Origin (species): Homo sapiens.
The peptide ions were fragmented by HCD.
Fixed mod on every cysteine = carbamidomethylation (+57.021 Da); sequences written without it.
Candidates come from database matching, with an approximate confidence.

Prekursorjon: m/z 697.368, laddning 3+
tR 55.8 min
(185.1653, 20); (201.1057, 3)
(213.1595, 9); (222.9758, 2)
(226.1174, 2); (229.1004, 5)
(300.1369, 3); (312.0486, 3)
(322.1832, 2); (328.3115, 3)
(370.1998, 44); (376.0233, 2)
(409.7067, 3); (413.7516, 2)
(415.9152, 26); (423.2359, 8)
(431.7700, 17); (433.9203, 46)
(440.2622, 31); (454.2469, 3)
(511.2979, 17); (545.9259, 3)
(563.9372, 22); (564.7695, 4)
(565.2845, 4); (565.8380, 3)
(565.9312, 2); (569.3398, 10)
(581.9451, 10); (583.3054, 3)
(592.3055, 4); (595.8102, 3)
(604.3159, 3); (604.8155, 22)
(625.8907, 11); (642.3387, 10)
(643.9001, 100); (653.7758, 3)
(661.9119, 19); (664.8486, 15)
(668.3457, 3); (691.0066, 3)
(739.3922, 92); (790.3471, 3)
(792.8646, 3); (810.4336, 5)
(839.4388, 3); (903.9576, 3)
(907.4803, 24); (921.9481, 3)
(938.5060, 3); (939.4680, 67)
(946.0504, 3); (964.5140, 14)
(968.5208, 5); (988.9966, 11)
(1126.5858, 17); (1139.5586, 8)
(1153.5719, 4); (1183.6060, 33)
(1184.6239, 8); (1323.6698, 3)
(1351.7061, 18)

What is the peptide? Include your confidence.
{"IVAERPGTNSTGPAPMAPPRA": "99%"}

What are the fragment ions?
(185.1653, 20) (a2); (201.1057, 3) (int PM-CO)
(213.1595, 9) (b2); (222.9758, 2) (?)
(226.1174, 2) (int GPA); (229.1004, 5) (int PM)
(300.1369, 3) (int APM); (312.0486, 3) (?)
(322.1832, 2) (?); (328.3115, 3) (?)
(370.1998, 44) (y7++); (376.0233, 2) (?)
(409.7067, 3) (?); (413.7516, 2) (?)
(415.9152, 26) (?); (423.2359, 8) (y4-NH3)
(431.7700, 17) (?); (433.9203, 46) (?)
(440.2622, 31) (y4); (454.2469, 3) (y9++)
(511.2979, 17) (y5); (545.9259, 3) (?)
(563.9372, 22) (?); (564.7695, 4) (?)
(565.2845, 4) (int PAPMAP); (565.8380, 3) (?)
(565.9312, 2) (?); (569.3398, 10) (b5)
(581.9451, 10) (?); (583.3054, 3) (b12-H2O++)
(592.3055, 4) (b12++); (595.8102, 3) (?)
(604.3159, 3) (?); (604.8155, 22) (?)
(625.8907, 11) (?); (642.3387, 10) (y6)
(643.9001, 100) (?); (653.7758, 3) (?)
(661.9119, 19) (?); (664.8486, 15) (?)
(668.3457, 3) (?); (691.0066, 3) (?)
(739.3922, 92) (y7); (790.3471, 3) (?)
(792.8646, 3) (?); (810.4336, 5) (y8)
(839.4388, 3) (?); (903.9576, 3) (y18++)
(907.4803, 24) (y9); (921.9481, 3) (?)
(938.5060, 3) (b9); (939.4680, 67) (y19++)
(946.0504, 3) (?); (964.5140, 14) (y10)
(968.5208, 5) (?); (988.9966, 11) (y20++)
(1126.5858, 17) (b11); (1139.5586, 8) (?)
(1153.5719, 4) (?); (1183.6060, 33) (b12)
(1184.6239, 8) (?); (1323.6698, 3) (?)
(1351.7061, 18) (b14)

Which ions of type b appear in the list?
b2, b5, b9, b11, b12 and b14.

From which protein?
Transcription intermediary factor 1-beta (TRIM28, Q13263), residues 408 to 428.

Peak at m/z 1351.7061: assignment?
m/z 1351.7061 = b14; the first 14 residues (IVAERPGTNSTGPA), charge 1+.